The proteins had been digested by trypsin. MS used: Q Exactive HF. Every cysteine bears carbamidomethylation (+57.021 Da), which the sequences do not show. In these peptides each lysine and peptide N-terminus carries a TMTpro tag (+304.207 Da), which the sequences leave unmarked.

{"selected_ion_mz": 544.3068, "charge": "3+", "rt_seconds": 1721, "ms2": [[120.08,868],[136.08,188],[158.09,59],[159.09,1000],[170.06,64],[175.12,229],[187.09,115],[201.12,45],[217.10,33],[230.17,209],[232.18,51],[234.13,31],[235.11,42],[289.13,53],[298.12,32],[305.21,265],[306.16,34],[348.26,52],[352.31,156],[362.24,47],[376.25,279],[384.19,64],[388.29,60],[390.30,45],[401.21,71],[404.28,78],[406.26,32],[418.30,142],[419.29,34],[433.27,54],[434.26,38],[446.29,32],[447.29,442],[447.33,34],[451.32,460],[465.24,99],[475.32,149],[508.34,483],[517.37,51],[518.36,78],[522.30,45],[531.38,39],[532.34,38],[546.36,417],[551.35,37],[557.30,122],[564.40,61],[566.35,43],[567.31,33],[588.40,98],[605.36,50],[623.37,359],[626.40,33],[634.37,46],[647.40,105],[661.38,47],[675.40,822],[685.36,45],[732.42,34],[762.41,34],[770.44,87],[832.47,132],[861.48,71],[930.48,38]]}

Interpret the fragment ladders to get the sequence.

Neutral mass 1629.899 Da (precursor m/z 544.3068, 3+).

y series | from C-terminus | start H2O + H+ (19.018):
y1 451.32: +432.30 = K(+304.21)
y2 508.34: +57.02 = G
y3 623.37: +115.03 = D
y4 770.44: +147.07 = F
Subtracting the last y ion from MH+: 860.47 = an unread stretch

b ions: N-terminus first, starting mass one proton (1.007):
b1 376.25: +375.24 = A with the terminal +304.21
b2 447.29: +71.04 = A
b3 546.36: +99.07 = V
b4 675.40: +129.04 = E
b5 861.48: +186.08 = W

Calculated mass 1629.901 Da; matched peptide AAVEWFDGK.

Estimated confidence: fairly high, 95%
Runners-up: AAIDWFDGK (very low, 5%)
Annotated peaks for the leading candidate: 451.32: y(1)+, 508.34: y(2)+, 623.37: y(3)+, 770.44: y(4)+, 376.25: b(1)+, 447.29: b(2)+, 546.36: b(3)+, 675.40: b(4)+, 861.48: b(5)+, 605.36: y(3)-H2O+, 348.26: a(1)+, 419.29: a(2)+, 518.36: a(3)+, 647.40: a(4)+, 120.08: Imm-F, 159.09: Imm-W, 305.21: tag ion